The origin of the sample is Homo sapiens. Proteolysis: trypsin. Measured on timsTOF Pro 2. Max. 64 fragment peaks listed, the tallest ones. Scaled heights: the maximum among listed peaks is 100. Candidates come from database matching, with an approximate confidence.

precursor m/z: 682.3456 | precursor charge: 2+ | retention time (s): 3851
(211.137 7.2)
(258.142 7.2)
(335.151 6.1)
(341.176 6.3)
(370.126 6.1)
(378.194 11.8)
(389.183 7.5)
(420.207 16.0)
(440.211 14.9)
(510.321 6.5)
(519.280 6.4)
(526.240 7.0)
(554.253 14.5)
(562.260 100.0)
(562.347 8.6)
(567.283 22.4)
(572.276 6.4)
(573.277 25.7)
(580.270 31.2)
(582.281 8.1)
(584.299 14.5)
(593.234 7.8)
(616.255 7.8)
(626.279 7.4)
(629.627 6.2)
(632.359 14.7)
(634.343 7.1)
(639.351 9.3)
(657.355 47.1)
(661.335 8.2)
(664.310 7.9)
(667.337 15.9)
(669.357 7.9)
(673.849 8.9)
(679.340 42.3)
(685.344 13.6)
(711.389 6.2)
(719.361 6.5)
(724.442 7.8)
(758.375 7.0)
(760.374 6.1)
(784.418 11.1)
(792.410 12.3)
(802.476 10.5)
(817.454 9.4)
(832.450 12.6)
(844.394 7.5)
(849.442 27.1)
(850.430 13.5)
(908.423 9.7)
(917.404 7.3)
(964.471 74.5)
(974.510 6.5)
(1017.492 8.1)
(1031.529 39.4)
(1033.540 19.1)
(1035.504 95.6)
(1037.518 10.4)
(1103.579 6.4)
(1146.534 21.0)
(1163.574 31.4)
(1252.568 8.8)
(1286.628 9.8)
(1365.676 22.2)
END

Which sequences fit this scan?
SIQADGLVW[+15.9949]GSSK
Probability: 90%

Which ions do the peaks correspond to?
y5-18 = 562.260, y10 = 1035.504, y9 = 964.471, a7 = 657.355, y6 = 679.340, y11 = 1163.574, y5 = 580.270, y8 = 849.442, y11-18^2+ = 573.277, y11-17 = 1146.534, b7-18 = 667.337, b6-18 = 554.253, b7 = 685.344, y7 = 792.410, y4 = 378.194, b8 = 784.418, y6-18 = 661.335, y11^2+ = 582.281, y10-18 = 1017.492, b6 = 572.276

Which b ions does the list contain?
b6, b7 and b8.

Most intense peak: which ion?
The peak at m/z 562.260 belongs to y5-18, i.e. the last 5 residues (WGSSK), charge 1+ after loss of water.